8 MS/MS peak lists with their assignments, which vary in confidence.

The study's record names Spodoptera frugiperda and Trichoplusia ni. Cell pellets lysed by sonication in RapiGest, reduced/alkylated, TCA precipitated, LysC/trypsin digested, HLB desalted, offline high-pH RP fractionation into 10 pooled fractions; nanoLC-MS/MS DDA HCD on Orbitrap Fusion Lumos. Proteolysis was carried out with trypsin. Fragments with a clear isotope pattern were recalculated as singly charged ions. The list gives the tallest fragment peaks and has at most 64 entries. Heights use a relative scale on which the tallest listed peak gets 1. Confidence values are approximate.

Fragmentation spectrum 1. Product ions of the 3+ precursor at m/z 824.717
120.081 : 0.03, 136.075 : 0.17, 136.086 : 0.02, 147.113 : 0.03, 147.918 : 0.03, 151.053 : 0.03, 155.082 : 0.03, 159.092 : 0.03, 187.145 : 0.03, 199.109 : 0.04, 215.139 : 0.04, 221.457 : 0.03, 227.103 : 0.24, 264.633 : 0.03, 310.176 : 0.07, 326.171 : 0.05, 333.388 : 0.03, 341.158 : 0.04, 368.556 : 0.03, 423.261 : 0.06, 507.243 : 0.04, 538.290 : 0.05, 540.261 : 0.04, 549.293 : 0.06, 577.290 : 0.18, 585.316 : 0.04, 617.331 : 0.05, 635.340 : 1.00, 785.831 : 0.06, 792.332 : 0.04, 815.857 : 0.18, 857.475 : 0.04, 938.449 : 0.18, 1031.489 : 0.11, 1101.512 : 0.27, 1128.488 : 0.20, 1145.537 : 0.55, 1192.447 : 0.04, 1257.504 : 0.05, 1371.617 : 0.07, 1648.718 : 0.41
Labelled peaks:
147.113: y1
310.176: y2
423.261: y3
538.290: y4
635.340: y5
938.449: y8
1101.512: y9
155.082: b2
341.158: b3
577.290: b5
1031.489: b9
1145.537: b10
507.243: b9-H2O²⁺
549.293: a5
199.109: int PE-CO
227.103: int PE
326.171: int PN[+0.9840]L
136.075: immonium Y
159.092: immonium W
Assignment: GPWVHPEIDNPEYTSDPN[+0.9840]LYK (high, 99%)
Explained intensity: 68% | Bonds covered: 12 of 20 | Protein: Calreticulin (LOC113502294, A0A7E5WGW4)

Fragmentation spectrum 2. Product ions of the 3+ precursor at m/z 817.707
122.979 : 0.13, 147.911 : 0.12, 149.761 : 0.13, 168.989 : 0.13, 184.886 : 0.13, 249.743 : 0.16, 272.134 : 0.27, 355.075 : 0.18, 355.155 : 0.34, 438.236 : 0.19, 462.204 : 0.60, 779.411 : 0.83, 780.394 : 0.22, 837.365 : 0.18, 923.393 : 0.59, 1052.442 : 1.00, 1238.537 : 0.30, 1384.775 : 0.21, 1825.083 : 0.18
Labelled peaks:
438.236: y3
779.411: y6
272.134: b2
355.155: b6²⁺
923.393: b8
462.204: b8²⁺
1052.442: b9
Assignment: RN[+0.9840]GHNEVDEPM[+15.9949]FTQPLMYQK (medium, 75%) / RNGHN[+0.9840]EVDEPM[+15.9949]FTQPLMYQK (very low, 5%) / another sequence or form (very low, 20%)
Protein: 2-oxoglutarate dehydrogenase, mitochondrial (LOC113495459, A0A7E5VP95)

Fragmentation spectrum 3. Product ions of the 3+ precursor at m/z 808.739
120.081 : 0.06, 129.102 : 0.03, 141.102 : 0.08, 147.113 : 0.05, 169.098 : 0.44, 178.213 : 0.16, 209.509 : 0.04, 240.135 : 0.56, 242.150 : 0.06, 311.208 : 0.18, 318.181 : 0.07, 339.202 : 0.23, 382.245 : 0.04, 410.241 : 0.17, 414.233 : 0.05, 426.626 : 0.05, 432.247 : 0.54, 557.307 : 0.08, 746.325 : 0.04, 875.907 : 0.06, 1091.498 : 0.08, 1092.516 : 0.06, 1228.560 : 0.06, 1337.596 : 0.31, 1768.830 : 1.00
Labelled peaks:
147.113: y1
432.247: y4
1091.498: y10
1228.560: y11
1768.830: y16
169.098: b2
240.135: b3
339.202: b4
410.241: b5
557.307: b6
875.907: b17²⁺
129.102: y1-H2O
414.233: y4-H2O
141.102: a2
311.208: a4
382.245: a5
242.150: int AAV
318.181: int VAF
120.081: immonium F
Assignment: PAAVAFVPISGWHGDNMLEPSTK (high, 99%)
Explained intensity: 85% | Bonds covered: 11 of 22 | Specificity: one end was not made by the enzyme

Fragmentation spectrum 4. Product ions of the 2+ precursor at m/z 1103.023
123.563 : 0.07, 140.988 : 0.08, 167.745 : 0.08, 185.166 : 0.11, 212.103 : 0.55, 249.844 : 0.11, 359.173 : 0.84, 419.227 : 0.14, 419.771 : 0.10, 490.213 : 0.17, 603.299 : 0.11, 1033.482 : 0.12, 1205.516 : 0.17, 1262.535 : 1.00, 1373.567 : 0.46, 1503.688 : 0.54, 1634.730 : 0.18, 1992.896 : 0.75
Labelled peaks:
419.227: y5
1033.482: y10
1205.516: y12
1262.535: y13
1503.688: y15
1634.730: y16
1992.896: y19
1373.567: y14-NH3
185.166: a2
212.103: int PN
359.173: int PNF
490.213: int PNFM
603.299: int PNFML
Assignment: VIPNFMLQGGDFTNHN[+0.9840]GTGGK (fairly high, 85%) / VIPNFMLQGGDFTN[+0.9840]HNGTGGK (very low, 5%)
Explained intensity: 92% | Bonds covered: 7 of 20

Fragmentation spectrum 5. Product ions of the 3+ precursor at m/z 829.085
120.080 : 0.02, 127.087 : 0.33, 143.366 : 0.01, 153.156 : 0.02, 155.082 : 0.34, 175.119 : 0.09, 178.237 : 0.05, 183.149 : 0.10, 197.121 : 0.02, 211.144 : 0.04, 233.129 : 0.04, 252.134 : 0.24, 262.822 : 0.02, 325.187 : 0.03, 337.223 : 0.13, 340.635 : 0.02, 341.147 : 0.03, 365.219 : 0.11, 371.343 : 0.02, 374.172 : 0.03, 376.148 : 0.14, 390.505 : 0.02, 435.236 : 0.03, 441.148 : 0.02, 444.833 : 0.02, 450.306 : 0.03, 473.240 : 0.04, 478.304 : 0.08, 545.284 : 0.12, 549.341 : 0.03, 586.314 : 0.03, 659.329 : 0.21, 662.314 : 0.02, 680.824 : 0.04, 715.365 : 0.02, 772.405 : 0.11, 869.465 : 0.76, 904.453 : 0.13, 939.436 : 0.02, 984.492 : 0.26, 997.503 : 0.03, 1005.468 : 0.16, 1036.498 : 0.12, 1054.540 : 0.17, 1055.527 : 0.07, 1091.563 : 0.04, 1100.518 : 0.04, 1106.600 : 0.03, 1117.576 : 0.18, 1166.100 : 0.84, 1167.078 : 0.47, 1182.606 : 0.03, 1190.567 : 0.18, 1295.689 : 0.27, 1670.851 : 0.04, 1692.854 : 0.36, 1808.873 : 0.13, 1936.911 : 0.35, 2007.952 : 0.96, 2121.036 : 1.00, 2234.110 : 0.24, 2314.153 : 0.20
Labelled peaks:
175.119: y1
545.284: y4
659.329: y5
772.405: y6
869.465: y7
435.236: y7²⁺
1054.540: y9
1182.606: y10
1295.689: y11
1692.854: y14
904.453: y15²⁺
1936.911: y16
2007.952: y17
2121.036: y18
2234.110: y19
1117.576: y19²⁺
1166.100: y20²⁺
155.082: b2
252.134: b3
365.219: b4
478.304: b5
549.341: b6
1190.567: b11
2314.153: y20-NH3
127.087: a2
337.223: a4
450.306: a5
183.149: int PI-CO
211.144: int PI
325.187: int PIN
120.080: immonium F
Assignment: GPPILAEDFLDIQGQPINPWSR with a sodium ion in place of a proton (+21.982 Da); the site is not settled (fairly high, 90%)

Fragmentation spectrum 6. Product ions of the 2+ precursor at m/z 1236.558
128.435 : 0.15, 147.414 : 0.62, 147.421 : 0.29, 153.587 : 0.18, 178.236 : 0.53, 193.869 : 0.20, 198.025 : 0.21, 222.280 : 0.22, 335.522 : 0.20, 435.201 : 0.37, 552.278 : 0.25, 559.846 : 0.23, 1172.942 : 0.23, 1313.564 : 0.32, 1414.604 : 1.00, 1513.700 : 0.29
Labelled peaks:
435.201: y3
1313.564: y11
1414.604: y12
1513.700: y13
Assignment: LVESPC[+57.0215]C[+57.0215]IVTAQYGWSAN[+0.9840]MER (low, 45%) / another sequence or form (low, 55%)

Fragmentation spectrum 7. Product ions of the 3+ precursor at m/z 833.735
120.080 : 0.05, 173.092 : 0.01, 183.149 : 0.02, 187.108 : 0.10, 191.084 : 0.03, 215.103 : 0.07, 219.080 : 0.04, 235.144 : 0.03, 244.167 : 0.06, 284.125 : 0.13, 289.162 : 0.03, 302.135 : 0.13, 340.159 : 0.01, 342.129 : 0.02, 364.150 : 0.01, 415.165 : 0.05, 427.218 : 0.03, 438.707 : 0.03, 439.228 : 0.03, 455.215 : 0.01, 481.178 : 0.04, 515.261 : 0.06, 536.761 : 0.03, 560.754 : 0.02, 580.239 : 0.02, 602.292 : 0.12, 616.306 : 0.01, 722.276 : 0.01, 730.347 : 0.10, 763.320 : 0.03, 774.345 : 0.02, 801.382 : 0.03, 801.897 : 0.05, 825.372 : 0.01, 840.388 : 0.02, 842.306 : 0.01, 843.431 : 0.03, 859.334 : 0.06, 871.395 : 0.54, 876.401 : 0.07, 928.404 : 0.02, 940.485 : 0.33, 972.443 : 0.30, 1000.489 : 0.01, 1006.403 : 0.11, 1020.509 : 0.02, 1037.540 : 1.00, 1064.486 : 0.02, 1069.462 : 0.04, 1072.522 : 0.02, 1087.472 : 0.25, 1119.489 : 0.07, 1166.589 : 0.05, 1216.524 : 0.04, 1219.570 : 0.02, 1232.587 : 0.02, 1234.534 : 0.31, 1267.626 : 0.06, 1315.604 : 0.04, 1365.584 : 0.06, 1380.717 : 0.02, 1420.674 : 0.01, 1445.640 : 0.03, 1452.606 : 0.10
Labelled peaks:
289.162: y2
515.261: y4
616.306: y5
730.347: y6
843.431: y7
940.485: y8
1037.540: y9
1166.589: y10
1267.626: y11
1380.717: y12
722.276: b6
859.334: b7
1006.403: b8
1119.489: b9
1232.587: b10
1020.509: y9-NH3
1315.604: b11-H2O
342.129: int PED
763.320: int PEDHHF
120.080: immonium F
Assignment: [+43.0058]-AEPEDHHFLLTEPPLNTPENR (fairly high, 85%) / another sequence or form (very low, 15%)
Explained intensity: 41% | Bonds covered: 13 of 20

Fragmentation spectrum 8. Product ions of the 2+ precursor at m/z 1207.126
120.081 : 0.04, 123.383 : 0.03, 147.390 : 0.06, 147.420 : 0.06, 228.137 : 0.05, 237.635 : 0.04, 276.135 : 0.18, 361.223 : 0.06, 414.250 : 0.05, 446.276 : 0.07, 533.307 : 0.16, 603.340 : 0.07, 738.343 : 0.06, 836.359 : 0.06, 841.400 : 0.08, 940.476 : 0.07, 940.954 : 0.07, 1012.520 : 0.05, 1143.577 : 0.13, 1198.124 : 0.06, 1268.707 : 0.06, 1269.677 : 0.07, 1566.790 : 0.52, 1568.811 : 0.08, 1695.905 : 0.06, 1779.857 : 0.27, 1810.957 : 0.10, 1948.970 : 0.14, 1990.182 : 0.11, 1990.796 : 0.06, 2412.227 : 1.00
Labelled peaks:
446.276: y3
533.307: y4
1566.790: y14
276.135: b3
1143.577: b11
1779.857: b17
120.081: immonium F
Assignment: AGFINVDKPSNPSSHEVVSWIK isolated at M+2 (fairly high, 90%)
Explained intensity: 35% | Bonds covered: 6 of 21